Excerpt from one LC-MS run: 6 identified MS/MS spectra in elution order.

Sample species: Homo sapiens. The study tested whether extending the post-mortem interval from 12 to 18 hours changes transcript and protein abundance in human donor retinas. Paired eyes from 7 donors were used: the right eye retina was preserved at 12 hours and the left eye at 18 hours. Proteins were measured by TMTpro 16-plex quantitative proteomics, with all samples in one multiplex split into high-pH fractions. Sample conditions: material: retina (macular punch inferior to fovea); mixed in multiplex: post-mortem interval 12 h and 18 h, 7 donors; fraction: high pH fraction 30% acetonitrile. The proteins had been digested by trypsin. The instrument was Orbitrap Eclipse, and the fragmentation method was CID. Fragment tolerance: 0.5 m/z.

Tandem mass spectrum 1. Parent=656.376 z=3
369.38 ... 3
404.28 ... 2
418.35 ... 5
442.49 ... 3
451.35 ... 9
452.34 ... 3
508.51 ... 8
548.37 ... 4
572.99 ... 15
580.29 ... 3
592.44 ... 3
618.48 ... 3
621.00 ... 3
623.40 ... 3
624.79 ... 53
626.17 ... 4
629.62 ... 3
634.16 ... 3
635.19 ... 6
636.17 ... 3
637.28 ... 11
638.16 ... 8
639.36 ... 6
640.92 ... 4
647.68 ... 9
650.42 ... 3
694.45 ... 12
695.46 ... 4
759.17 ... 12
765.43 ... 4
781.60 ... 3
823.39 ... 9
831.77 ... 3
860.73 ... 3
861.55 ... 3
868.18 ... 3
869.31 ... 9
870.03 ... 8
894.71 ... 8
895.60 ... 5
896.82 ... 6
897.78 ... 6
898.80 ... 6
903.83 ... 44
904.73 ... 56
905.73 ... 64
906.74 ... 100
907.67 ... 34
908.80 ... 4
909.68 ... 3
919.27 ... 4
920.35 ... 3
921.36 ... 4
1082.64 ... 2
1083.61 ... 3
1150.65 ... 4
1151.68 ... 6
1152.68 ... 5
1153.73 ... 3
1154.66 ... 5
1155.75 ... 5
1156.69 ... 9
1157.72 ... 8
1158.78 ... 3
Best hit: [+304.2071]-K[+304.2071]FMEENEK[+304.2071]
Reliability: probable
Alternative assignments: none found
Assigned peaks:
451.35: y1
452.34: y1 13C
572.99: b4 2+
580.29: y2
637.28: b5 2+
694.45: y3
695.46: y3 13C
759.17: b7 2+
823.39: y4
1083.61: y6

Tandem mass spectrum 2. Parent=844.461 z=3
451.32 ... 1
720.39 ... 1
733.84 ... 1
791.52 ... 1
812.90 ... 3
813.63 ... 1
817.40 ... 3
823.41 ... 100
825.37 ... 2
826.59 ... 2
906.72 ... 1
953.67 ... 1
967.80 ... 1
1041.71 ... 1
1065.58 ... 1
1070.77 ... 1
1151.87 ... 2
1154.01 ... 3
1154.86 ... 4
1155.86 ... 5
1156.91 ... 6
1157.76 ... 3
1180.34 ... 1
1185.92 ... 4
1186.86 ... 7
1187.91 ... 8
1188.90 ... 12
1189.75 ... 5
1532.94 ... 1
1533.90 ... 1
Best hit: [+304.2071]-SGTGIAAMSVMRPEQIM[+15.9949]K[+304.2071]
Reliability: probable
Alternative assignments: none found
Assigned peaks: none

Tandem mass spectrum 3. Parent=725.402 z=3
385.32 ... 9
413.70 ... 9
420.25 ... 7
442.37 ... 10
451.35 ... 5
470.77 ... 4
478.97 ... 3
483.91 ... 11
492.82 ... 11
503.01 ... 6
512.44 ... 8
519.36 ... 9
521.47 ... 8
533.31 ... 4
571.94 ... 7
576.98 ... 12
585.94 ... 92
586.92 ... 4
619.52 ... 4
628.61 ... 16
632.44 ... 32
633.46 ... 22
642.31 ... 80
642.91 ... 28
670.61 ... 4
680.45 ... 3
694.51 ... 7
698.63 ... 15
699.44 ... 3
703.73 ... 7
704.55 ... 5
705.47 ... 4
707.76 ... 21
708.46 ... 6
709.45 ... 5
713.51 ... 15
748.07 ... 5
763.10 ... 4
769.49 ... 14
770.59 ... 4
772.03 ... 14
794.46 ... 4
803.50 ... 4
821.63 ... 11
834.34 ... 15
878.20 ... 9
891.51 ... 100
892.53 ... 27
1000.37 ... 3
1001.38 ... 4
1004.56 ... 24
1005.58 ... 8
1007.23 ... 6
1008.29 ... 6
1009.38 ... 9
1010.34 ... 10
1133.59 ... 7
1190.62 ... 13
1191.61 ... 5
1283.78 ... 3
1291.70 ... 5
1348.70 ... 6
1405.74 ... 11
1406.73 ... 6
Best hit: [+304.2071]-TILHGGTGELPNFITGSR
Reliability: confident
Alternative assignments: none found
Assigned peaks:
385.32: b4 2+
413.70: b5 2+
420.25: y4
442.37: b6 2+
492.82: b7 2+
503.01: y9 2+
519.36: b2
521.47: b8 2+
533.31: y5
576.98: b9-H2O 2+
585.94: b9 2+
632.44: b3
642.31: b10 2+
680.45: y6
694.51: y14-H2O 2+
748.07: b12 2+
769.49: b4
770.59: b4 13C
772.03: y15 2+
794.46: y7
821.63: b13 2+
878.20: b14 2+
891.51: y8
892.53: y8 13C
1004.56: y9
1005.58: y9 13C
1133.59: y10
1190.62: y11
1191.61: y11 13C
1283.78: b10
1291.70: y12
1348.70: y13
1405.74: y14
1406.73: y14 13C

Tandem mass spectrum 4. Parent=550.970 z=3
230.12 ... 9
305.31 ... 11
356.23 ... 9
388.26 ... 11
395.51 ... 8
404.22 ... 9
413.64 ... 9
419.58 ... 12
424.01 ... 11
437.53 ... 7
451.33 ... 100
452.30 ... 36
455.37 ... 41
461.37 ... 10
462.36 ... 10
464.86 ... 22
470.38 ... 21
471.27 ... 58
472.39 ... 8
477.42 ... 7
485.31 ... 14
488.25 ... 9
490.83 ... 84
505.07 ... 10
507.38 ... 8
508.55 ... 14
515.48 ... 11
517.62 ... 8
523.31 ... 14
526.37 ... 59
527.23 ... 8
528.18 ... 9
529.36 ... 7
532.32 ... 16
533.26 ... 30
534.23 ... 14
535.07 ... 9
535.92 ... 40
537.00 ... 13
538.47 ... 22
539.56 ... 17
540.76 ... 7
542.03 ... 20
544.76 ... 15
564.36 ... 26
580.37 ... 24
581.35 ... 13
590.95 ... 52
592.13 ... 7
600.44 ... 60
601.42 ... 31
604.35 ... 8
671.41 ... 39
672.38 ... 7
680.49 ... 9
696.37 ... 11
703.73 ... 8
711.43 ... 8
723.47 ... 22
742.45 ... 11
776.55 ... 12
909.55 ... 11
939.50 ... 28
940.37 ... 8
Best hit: [+304.2071]-GFTLWAAEPGAAR
Reliability: probable
Alternative assignments: none found
Assigned peaks:
356.23: y4-H2O
464.86: y9 2+
471.27: y5
472.39: y5 13C
490.83: b6 2+
526.37: b7 2+
590.95: b8 2+
600.44: y6
601.42: y6 13C
671.41: y7
672.38: y7 13C
703.73: b11 2+
723.47: b4
742.45: y8
909.55: b5

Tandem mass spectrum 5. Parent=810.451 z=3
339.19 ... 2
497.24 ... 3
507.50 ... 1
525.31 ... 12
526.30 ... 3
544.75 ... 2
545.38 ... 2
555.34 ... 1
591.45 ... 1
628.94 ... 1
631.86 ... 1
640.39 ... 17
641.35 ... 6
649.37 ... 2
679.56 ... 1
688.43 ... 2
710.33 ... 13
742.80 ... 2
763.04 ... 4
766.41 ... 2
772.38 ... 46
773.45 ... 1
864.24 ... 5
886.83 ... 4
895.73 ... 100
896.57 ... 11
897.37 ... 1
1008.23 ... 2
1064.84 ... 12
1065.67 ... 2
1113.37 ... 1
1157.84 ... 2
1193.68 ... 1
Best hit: [+304.2071]-YEVQGEVFTK[+304.2071]PQLWP
Reliability: probable
Alternative assignments: none found
Assigned peaks:
525.31: y4-H2O
640.39: y5
641.35: y5 13C
710.33: y9 2+
772.38: b14 3+
895.73: b10 2+
1064.84: b13 2+
1157.84: b14 2+

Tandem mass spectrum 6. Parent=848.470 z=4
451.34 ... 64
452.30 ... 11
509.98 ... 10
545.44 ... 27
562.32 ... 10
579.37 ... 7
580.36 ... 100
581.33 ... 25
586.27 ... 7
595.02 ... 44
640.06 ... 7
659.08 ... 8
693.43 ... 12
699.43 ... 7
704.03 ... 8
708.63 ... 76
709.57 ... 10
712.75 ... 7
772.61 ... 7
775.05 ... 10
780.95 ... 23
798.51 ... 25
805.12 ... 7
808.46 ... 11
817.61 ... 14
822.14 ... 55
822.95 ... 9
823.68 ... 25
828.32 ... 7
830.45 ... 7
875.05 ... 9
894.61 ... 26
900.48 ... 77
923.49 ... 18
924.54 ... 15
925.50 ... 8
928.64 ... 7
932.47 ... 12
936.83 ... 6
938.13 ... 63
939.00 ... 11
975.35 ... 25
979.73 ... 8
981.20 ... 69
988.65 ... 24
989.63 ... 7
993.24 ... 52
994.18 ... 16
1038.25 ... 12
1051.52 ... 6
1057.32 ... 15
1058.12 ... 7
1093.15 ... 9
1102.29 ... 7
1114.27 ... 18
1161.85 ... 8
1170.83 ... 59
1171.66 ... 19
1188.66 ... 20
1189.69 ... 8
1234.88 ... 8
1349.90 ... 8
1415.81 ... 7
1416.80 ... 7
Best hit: [+304.2071]-LLTGSLEAVQVQVDNLQNLQDDLEK[+304.2071]
Reliability: confident
Alternative assignments: none found
Assigned peaks:
451.34: y1
452.30: y1 13C
509.98: b7 2+
562.32: y2-H2O
580.36: y2
581.33: y2 13C
595.02: b9 2+
640.06: y8 2+
659.08: b10 2+
693.43: y3
704.03: y9 2+
708.63: b11 2+
772.61: b12 2+
808.46: y4
817.61: y11 2+
822.14: b13 2+
875.05: y12 2+
923.49: y5
936.83: b15 2+
979.73: y14-H2O 2+
988.65: y14 2+
993.24: b16 2+
1038.25: y15 2+
1051.52: y6
1057.32: b17 2+
1093.15: y16-H2O 2+
1102.29: y16 2+
1114.27: b18 2+
1161.85: b19-H2O 2+
1170.83: b19 2+
1188.66: b9
1189.69: b9 13C
1234.88: b20 2+
1349.90: b22 2+
1415.81: b11
1416.80: b11 13C